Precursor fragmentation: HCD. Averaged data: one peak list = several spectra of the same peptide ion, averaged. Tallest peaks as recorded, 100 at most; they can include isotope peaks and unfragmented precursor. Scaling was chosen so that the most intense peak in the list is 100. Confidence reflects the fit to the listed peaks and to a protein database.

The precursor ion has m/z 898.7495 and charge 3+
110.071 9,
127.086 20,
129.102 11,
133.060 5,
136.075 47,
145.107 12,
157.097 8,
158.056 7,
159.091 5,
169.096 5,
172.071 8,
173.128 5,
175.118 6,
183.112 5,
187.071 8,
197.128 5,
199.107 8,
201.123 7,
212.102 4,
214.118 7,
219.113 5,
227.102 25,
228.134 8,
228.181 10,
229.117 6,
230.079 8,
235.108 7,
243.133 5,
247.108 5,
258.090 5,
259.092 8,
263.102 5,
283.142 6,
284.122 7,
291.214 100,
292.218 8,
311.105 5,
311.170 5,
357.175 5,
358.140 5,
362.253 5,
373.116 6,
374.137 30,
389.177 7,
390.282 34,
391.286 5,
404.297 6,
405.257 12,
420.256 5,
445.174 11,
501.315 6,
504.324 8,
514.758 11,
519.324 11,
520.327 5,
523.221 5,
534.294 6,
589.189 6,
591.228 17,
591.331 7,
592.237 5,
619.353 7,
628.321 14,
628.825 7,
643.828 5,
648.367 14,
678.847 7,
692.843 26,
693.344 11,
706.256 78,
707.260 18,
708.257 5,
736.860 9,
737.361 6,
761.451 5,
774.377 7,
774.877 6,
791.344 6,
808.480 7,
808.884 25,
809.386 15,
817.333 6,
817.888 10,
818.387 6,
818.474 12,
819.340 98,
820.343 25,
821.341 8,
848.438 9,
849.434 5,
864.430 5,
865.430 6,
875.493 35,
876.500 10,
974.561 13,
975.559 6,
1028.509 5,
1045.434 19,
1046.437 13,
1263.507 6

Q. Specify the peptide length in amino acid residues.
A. Peptide length = 21 residues.

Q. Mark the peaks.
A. 291.214 -> y1 | 819.340 -> b6 | 706.256 -> b5 | 136.075 -> imm Y | 875.493 -> y7 | 390.282 -> y2 | 374.137 -> internal PEM(ox) | 227.102 -> internal PE | 820.343 -> b6 iso1 | 1045.434 -> b8 | 707.260 -> b5 iso1 | 591.228 -> b4 | 648.367 -> y4 | 1046.437 -> b8 iso1 | 974.561 -> y8 | 818.474 -> y6 | 145.107 -> intact tag | 129.102 -> internal VG-CO | 519.324 -> y3 | 445.174 -> internal PEM(ox)A | 876.500 -> y7 iso1 | 821.341 -> b6 iso2 | 157.097 -> internal VG | 292.218 -> y1 iso1 | 199.107 -> internal PE-CO | 259.092 -> internal EE | 228.134 -> internal GGL | 201.123 -> internal DL-CO | 214.118 -> internal VGG | 501.315 -> y3-H2O | 975.559 -> y8 iso1 | 791.344 -> a6 | 229.117 -> internal DL | 1263.507 -> b10 | 391.286 -> y2 iso1 | 311.105 -> internal YM(ox) | 761.451 -> y5 | 357.175 -> internal GGLE | 592.237 -> internal PEM(ox)AF | 708.257 -> b5 iso2 | 219.113 -> internal AF | 247.108 -> internal M(ox)V | 243.133 -> internal LE | 520.327 -> y3 iso1

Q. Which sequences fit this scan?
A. (itraq4)-GNC(cam)DDLPEM(ox)AFYM(ox)VGGLEEVK(itraq4) 0.99

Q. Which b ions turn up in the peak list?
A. b4, b5, b6, b8 and b10.